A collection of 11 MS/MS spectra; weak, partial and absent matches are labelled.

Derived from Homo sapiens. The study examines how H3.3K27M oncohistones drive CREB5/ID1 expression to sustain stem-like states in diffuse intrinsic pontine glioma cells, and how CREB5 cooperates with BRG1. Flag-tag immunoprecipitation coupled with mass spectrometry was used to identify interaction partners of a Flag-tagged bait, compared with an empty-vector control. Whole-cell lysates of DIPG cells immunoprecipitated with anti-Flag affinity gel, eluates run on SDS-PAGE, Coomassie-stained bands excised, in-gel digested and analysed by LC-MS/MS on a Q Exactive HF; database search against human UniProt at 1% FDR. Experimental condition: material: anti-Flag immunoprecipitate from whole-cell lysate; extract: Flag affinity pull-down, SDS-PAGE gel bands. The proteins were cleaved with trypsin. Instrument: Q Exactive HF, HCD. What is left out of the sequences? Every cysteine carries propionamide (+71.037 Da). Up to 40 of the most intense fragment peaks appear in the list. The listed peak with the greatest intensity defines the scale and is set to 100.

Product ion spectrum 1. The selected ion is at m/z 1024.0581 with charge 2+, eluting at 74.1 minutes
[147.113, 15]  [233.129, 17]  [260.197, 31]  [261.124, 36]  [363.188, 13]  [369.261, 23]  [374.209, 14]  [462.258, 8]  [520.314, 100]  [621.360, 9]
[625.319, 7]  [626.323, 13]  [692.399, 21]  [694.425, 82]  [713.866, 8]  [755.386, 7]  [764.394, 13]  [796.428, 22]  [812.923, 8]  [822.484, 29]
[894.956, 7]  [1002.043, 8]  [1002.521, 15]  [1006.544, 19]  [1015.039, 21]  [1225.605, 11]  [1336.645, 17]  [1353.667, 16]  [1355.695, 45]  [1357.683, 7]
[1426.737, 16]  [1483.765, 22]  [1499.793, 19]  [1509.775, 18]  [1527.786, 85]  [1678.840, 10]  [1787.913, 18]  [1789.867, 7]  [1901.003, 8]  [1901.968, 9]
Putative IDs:
  VIRPLDQPSSFDATPYIK (good)
Modified residues: none; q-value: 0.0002
Assignments: 147.113 y1, 260.197 y2, 520.314 y4, 621.360 y5, 692.399 y6, 1225.605 y11, 1353.667 y12, 1678.840 y15, 369.261 b3, 694.425 b6, 822.484 b7, 1355.695 b12, 1426.737 b13, 713.866 b13(2+), 1527.786 b14, 764.394 b14(2+), 812.923 b15(2+), 1787.913 b16, 1901.003 b17, 1336.645 y12-NH3, 1509.775 b14-H2O, 755.386 b14-H2O(2+), 1499.793 a14, 1015.039 parent-H2O(2+), 233.129 internal PY-CO, 261.124 internal PY, 374.209 internal PYI

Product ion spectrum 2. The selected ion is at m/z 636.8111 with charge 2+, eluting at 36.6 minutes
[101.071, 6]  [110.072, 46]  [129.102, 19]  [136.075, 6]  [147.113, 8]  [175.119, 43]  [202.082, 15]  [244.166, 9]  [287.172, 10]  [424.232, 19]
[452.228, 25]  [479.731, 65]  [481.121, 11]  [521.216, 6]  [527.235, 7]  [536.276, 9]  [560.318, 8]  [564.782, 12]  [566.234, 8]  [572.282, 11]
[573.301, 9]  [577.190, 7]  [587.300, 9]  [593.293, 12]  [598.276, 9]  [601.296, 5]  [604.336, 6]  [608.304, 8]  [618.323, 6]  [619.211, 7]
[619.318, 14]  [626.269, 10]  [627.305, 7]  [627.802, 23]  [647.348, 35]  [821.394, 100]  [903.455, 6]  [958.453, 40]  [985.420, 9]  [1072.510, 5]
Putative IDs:
  SGGLHCSSNAIR (firm)
Modified residues: only the fixed ones; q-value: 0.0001
Assignments: 175.119 y1, 560.318 y5, 647.348 y6, 821.394 y7, 958.453 y8, 479.731 y8(2+), 536.276 y9(2+), 564.782 y10(2+), 593.293 y11(2+), 202.082 b3, 452.228 b5, 626.269 b6, 985.420 b10, 424.232 a5, 598.276 a6, 627.802 parent-H2O(2+), 110.072 immonium H

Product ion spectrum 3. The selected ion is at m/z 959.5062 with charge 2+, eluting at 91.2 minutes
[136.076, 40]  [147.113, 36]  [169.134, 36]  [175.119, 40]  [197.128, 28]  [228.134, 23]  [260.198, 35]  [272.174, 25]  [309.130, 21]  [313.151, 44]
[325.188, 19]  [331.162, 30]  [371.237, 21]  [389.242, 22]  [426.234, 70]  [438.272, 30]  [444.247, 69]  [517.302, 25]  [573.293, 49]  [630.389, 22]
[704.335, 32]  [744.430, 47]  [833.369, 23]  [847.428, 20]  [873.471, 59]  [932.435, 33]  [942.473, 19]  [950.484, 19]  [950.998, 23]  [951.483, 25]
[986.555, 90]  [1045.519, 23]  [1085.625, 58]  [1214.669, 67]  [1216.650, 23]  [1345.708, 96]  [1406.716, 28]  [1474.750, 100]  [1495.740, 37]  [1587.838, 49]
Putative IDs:
  DSKLEMEVLENLQELK (good)
Modified residues: none; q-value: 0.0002
Assignments: 147.113 y1, 260.198 y2, 389.242 y3, 517.302 y4, 630.389 y5, 744.430 y6, 873.471 y7, 986.555 y8, 1085.625 y9, 1214.669 y10, 1345.708 y11, 1474.750 y12, 1587.838 y13, 331.162 b3, 444.247 b4, 573.293 b5, 704.335 b6, 833.369 b7, 932.435 b8, 1045.519 b9, 313.151 b3-H2O, 426.234 b4-H2O, 950.484 parent-H2O(2+), 228.134 internal NL

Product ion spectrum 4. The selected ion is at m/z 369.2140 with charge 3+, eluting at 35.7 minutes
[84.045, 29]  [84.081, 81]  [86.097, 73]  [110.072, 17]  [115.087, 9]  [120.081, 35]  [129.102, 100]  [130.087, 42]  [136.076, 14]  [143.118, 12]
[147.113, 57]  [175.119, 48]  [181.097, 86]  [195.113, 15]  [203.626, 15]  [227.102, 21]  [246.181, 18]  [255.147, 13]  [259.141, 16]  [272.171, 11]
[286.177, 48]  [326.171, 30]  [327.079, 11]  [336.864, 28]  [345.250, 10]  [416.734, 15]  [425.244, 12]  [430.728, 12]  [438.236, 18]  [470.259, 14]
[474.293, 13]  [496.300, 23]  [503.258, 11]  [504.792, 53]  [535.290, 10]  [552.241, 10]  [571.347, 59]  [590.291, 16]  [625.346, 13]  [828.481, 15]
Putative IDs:
  KLTEVKMEK (tentative)
Assignments: 147.113 y1, 535.290 y4, 571.347 b5, 286.177 b5(2+), 129.102 y1-H2O, 130.087 y1-NH3, 259.141 y4-H2O(2+), 84.045 immonium E-H2O, 84.081 immonium K-NH3, 86.097 immonium L/I

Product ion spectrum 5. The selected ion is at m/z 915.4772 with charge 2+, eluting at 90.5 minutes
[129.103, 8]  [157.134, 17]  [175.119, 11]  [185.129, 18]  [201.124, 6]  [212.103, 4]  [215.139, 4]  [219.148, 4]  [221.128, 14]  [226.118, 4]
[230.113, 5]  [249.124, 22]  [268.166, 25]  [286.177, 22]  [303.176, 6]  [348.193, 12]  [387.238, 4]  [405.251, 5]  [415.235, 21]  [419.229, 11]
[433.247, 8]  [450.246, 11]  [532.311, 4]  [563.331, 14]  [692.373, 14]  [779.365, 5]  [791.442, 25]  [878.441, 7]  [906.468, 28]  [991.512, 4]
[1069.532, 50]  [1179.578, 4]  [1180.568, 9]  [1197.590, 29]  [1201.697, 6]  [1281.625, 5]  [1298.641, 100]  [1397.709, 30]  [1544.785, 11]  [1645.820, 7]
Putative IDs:
  AITFVTQYDVELFQR (firm)
Modified residues: none; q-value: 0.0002
Assignments: 175.119 y1, 303.176 y2, 450.246 y3, 563.331 y4, 692.373 y5, 791.442 y6, 906.468 y7, 1069.532 y8, 1197.590 y9, 1298.641 y10, 1397.709 y11, 1544.785 y12, 1645.820 y13, 185.129 b2, 286.177 b3, 433.247 b4, 532.311 b5, 1179.578 y9-H2O, 1180.568 y9-NH3, 268.166 b3-H2O, 415.235 b4-H2O, 157.134 a2, 405.251 a4, 201.124 internal VT, 212.103 internal TQ-H2O, 215.139 internal IT, 221.128 internal TF-CO, 230.113 internal TQ, 249.124 internal TF, 348.193 internal TFV

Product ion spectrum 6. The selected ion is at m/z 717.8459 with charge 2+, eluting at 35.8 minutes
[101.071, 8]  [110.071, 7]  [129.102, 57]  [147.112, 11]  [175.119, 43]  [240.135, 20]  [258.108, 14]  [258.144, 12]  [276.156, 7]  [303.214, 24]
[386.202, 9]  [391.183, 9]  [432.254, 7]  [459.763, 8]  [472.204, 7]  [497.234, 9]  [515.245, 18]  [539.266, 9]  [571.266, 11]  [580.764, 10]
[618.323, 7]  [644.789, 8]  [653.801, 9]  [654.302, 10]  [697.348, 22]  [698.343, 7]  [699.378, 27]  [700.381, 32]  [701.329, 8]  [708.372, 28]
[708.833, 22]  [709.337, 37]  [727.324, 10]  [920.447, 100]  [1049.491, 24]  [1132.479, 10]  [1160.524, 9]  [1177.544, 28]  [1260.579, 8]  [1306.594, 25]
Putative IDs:
  KEQEPDFEEKR (firm)
Modified residues: none; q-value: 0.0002
Assignments: 175.119 y1, 303.214 y2, 432.254 y3, 708.372 y5, 920.447 y7, 1049.491 y8, 1177.544 y9, 1306.594 y10, 653.801 y10(2+), 258.144 b2, 386.202 b3, 515.245 b4, 727.324 b6, 1132.479 b9, 1260.579 b10, 1160.524 y9-NH3, 580.764 y9-NH3(2+), 644.789 y10-H2O(2+), 240.135 b2-H2O, 497.234 b4-H2O, 708.833 parent-H2O(2+), 709.337 parent-NH3(2+), 258.108 internal EQ, 101.071 immonium Q, 654.302 y10(2+) M+1

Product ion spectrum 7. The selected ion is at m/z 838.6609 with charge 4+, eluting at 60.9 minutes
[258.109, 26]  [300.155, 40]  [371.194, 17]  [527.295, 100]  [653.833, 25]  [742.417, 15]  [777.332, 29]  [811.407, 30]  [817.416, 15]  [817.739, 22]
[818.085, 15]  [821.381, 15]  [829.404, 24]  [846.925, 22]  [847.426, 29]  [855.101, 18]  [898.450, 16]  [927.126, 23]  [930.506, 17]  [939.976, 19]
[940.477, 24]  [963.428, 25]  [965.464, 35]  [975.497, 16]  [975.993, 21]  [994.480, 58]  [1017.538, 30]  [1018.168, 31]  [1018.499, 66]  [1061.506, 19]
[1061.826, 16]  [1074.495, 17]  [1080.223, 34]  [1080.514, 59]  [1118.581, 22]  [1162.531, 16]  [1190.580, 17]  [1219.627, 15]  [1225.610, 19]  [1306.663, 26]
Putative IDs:
  LGEASDSELADADKASVASEVSTTSSTSKPPTGR (firm)
Modified residues: none; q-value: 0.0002
Assignments: 527.295 y5, 742.417 y7, 930.506 y9, 1017.538 y10, 1118.581 y11, 1219.627 y12, 1306.663 y13, 653.833 y13(2+), 811.407 y16(2+), 846.925 y17(2+), 939.976 y19(2+), 975.497 y20(2+), 1225.610 y25(2+), 817.416 y25(3+), 855.101 y26(3+), 927.126 y28(3+), 965.464 y29(3+), 994.480 y30(3+), 1018.168 y31(3+), 300.155 b3, 371.194 b4, 821.381 b17-H2O(2+), 258.109 internal GEA, 847.426 y17(2+) M+1, 940.477 y19(2+) M+1, 975.993 y20(2+) M+1, 1018.499 y31(3+) M+1

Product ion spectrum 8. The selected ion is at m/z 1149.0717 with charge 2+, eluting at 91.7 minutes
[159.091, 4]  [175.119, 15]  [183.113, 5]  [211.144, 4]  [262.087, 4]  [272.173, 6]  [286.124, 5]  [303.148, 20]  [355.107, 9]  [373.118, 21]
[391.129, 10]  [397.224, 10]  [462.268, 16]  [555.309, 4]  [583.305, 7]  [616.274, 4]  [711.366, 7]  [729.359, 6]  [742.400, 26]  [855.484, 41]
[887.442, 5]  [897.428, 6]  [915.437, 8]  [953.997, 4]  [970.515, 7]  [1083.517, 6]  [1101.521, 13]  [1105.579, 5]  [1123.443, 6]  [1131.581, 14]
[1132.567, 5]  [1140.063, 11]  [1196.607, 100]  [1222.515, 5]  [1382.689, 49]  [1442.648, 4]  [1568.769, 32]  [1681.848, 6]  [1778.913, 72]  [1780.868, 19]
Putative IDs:
  ESCKPIWWPEDIPWANVR (firm)
Modified residues: only the fixed ones; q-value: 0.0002
Assignments: 175.119 y1, 742.400 y6, 855.484 y7, 970.515 y8, 1196.607 y10, 1382.689 y11, 1568.769 y12, 1681.848 y13, 1778.913 y14, 953.997 y15(2+), 391.129 b3, 616.274 b5, 729.359 b6, 915.437 b7, 1101.521 b8, 1442.648 b11, 373.118 b3-H2O, 897.428 b7-H2O, 1083.517 b8-H2O, 887.442 a7, 1140.063 parent-H2O(2+), 211.144 internal PI, 262.087 internal SC, 303.148 internal CK, 397.224 internal PIW, 583.305 internal PIWW, 159.091 immonium W

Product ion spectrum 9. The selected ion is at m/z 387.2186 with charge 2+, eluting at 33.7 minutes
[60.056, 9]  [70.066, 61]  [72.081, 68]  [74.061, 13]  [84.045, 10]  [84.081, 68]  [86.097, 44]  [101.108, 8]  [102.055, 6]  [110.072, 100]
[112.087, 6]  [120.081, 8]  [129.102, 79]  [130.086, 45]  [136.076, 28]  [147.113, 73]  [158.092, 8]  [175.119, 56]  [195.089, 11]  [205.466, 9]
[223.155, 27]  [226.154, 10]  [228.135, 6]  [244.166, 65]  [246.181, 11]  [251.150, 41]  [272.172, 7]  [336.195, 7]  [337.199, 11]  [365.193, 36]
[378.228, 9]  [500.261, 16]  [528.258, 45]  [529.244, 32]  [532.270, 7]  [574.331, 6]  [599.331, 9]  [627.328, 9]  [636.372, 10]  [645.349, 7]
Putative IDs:
  HGGIYVK (firm)
Modified residues: none; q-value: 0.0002
Assignments: 147.113 y1, 246.181 y2, 636.372 y6, 195.089 b2, 365.193 b4, 528.258 b5, 627.328 b6, 129.102 y1-H2O, 130.086 y1-NH3, 337.199 a4, 500.261 a5, 599.331 a6, 228.135 internal GGI, 72.081 immonium V, 84.081 immonium K-NH3, 86.097 immonium L/I, 101.108 immonium K, 110.072 immonium H, 136.076 immonium Y

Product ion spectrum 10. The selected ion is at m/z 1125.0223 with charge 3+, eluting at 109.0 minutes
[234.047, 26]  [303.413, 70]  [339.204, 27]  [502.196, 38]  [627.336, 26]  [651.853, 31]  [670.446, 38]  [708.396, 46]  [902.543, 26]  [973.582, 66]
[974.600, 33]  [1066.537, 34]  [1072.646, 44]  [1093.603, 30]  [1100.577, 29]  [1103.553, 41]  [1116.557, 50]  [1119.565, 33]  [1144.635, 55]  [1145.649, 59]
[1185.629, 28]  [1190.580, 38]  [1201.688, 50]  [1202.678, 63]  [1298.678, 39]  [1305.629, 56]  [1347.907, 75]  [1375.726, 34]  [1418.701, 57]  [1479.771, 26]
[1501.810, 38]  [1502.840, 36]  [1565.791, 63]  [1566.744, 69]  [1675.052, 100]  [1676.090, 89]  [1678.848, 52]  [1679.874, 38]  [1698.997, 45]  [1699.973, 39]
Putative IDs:
  LVEEGVPKEHLALLAVPMVPLQIILPLIISK (tentative)
Assignments: 670.446 y6, 1347.907 y12, 1675.052 y15, 627.336 b6, 651.853 b12(2+), 708.396 b13(2+), 1698.997 b16, 1100.577 b10-H2O, 339.204 internal PLQ

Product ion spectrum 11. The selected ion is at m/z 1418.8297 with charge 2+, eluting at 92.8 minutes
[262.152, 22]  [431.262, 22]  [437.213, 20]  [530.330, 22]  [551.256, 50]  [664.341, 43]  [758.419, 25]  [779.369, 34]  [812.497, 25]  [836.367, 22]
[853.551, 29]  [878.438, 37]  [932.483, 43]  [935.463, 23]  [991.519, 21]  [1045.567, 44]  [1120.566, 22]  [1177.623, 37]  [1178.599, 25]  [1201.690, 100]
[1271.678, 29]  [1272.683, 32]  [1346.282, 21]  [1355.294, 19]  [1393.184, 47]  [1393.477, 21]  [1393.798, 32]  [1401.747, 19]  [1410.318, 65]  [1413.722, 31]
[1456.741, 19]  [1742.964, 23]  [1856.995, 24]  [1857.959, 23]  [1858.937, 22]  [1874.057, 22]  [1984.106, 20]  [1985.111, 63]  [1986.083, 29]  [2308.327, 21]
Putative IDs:
  EQLELFQNIRPLFINKPLIVVANK (tentative)
Assignments: 431.262 y4, 530.330 y5, 853.551 y8, 1271.678 b10, 1984.106 b16, 1410.318 parent-NH3(2+), 1272.683 b10 M+1